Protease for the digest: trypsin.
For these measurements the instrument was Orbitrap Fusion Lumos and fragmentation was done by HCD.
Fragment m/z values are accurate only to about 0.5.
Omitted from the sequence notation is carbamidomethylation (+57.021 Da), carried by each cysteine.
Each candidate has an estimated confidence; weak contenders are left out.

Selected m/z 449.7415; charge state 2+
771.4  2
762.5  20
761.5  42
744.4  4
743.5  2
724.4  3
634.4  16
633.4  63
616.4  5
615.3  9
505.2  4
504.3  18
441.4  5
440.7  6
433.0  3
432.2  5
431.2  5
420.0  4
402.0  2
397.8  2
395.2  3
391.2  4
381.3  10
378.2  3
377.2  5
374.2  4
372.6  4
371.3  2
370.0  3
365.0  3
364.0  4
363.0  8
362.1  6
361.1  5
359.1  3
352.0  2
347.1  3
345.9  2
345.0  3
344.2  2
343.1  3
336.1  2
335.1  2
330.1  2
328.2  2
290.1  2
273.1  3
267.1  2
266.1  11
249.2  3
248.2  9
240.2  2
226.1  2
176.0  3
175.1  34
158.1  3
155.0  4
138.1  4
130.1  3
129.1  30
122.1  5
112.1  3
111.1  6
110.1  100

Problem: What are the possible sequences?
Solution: HKELTDR
Match probability: 99%
Other contenders: none

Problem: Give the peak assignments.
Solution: y1 = 175.1 | b2-18 = 248.2 | b2 = 266.1 | y2 = 290.1 | y3-17 = 374.2 | b3-18 = 377.2 | y6^2+ = 381.3 | y3 = 391.2 | b3 = 395.2 | y4 = 504.3 | y4 13C = 505.2 | y5-18 = 615.3 | y5-18 13C = 616.4 | y5 = 633.4 | y5 13C = 634.4 | b6 = 724.4 | y6-18 = 743.5 | y6-17 = 744.4 | y6 = 761.5 | y6 13C = 762.5

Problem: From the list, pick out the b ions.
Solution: b2, b3 and b6.

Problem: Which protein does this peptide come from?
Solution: Uncharacterized protein (Tb04.5D20.670, Q57US3), residues 153 to 159.

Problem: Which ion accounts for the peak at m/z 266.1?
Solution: m/z 266.1 is assigned as b2, that is, the first 2 residues (HK), charge 1+.